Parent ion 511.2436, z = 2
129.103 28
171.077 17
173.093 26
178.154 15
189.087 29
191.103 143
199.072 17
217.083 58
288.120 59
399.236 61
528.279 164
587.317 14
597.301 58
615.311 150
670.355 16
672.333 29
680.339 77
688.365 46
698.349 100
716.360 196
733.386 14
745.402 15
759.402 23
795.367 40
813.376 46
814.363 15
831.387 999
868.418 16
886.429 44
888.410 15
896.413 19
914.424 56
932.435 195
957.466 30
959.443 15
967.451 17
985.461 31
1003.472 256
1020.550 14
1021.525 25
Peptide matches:
  REIESTDTA, 0.99
PTMs: none
Molecular formula: C40H68N12O19
Mass error: +0.3 ppm
Share of listed intensity explained: 77%
Backbone bonds with an ion: 6 of 8
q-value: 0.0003
Protein's organism: Homo sapiens
Neutral mass: 1020.473 Da
Residues whose order the peaks leave open: R1-I3
Peak labels: [(831.387, "b7+"), (716.360, "b6+"), (932.435, "b8+"), (528.279, "b4+"), (615.311, "b5+"), (191.103, "y2+"), (698.349, "b6-H2O+"), (399.236, "b3+"), (288.120, "y3-H2O+"), (217.083, "int. ES"), (597.301, "b5-H2O+"), (914.424, "b8-H2O+"), (688.365, "a6+"), (813.376, "b7-H2O+"), (189.087, "int. ST"), (173.093, "y2-H2O+"), (171.077, "int. ST-H2O"), (199.072, "int. ES-H2O"), (814.363, "b7-NH3+"), (587.317, "a5+")]

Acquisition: The material is from Homo sapiens. Data were acquired on peptides that had not been treated with a protease. Source instrument: Orbitrap Fusion Lumos.